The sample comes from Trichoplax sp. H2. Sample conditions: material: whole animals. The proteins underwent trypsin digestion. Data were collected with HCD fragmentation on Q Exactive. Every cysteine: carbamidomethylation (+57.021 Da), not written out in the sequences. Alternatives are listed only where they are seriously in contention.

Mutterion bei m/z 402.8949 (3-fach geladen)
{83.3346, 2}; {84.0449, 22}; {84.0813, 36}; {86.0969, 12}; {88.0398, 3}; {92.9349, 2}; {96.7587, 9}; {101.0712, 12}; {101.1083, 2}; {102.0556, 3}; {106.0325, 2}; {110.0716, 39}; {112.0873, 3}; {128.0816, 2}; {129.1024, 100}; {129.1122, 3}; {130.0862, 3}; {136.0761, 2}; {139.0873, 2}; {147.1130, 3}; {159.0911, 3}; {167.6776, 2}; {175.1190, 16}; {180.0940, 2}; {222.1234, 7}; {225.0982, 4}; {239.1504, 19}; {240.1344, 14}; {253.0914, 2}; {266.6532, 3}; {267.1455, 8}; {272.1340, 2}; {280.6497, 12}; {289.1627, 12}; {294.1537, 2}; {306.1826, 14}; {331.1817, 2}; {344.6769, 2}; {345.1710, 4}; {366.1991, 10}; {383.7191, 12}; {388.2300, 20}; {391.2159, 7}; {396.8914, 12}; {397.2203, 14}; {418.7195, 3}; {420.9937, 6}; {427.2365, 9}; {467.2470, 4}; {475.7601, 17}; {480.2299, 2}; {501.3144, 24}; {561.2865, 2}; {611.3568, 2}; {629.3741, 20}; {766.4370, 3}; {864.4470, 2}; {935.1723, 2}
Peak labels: 175.1190 -> y1+ +R | 289.1627 -> y2+ +N | 388.2300 -> y3+ +V | 501.3144 -> y4+ +L | 629.3741 -> y5+ +Q | 766.4370 -> y6+ +H | 383.7191 -> y6++ | 427.2365 -> y7++ +S | 475.7601 -> y8++ +P | 272.1340 -> y2-NH3+ | 418.7195 -> y7-NH3++ | 467.2470 -> y8-NH3++ | 239.1504 -> b2-H2O+ | 240.1344 -> b2-NH3+ | 280.6497 -> b5-H2O++ | 344.6769 -> b6-H2O++ | 345.1710 -> b6-NH3++ | 101.0712 -> a1+ | 396.8914 -> precursor-H2O+++ | 397.2203 -> precursor-NH3+++ | 225.0982 -> int(SH) | 84.0449 -> imm. Q-NH3 | 84.0813 -> imm. K-NH3 | 86.0969 -> imm. L/I | 101.1083 -> imm. K | 110.0716 -> imm. H | 112.0873 -> imm. R-NH3 | 129.1122 -> imm. R
Hits: {"QKPSHQLVNR": "99%"}
Precursor mass error: -0.0 ppm; Source protein: Dynactin subunit 1 (TRIADDRAFT_61755, B3SBW0); Protein positions: 1160-1169; Neutral mass: 1205.663 Da; Residues whose order the peaks leave open: Q1-K2